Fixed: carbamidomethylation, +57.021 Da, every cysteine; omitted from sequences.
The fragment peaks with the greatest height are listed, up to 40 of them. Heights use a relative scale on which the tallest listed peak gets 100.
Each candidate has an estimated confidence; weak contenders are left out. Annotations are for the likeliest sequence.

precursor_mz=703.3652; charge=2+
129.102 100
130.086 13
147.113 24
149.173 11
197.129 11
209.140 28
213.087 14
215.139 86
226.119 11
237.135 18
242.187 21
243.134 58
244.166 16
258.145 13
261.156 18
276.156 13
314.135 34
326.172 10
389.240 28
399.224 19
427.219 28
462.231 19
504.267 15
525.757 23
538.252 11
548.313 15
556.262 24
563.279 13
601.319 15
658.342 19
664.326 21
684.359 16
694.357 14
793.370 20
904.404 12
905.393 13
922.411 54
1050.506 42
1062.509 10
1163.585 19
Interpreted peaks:
* 147.11 = y1
* 261.16 = y2
* 462.23 = y4
* 563.28 = y5
* 664.33 = y6
* 793.37 = y7
* 922.41 = y8
* 1050.51 = y9
* 525.76 = y9^2+
* 1163.59 = y10
* 243.13 = b2
* 129.10 = y1-H2O
* 130.09 = y1-NH3
* 904.40 = y8-H2O
* 905.39 = y8-NH3
* 215.14 = a2
* 694.36 = precursor-H2O^2+
* 242.19 = internal IK
* 258.15 = internal KE
Candidate: EIIKEETTSNNK, confident
Mods: none
Chemical formula: C58H100N16O24
Calculated monoisotopic mass: 1404.7096 Da
Cleavages seen: 9 of 11
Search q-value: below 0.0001
Organism: Fusobacterium nucleatum
Precursor neutral mass: 1404.716 Da

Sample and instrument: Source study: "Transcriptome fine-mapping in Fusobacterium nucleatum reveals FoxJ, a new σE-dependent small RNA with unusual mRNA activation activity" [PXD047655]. The sample was obtained from Fusobacterium nucleatum subsp. nucleatum ATCC 23726. Conditions of this sample: strain: ATCC 23726; material: cells; genome: NZ_CP028109.1. Enzyme used for proteolysis: trypsin. These are HCD spectra acquired on Orbitrap Fusion.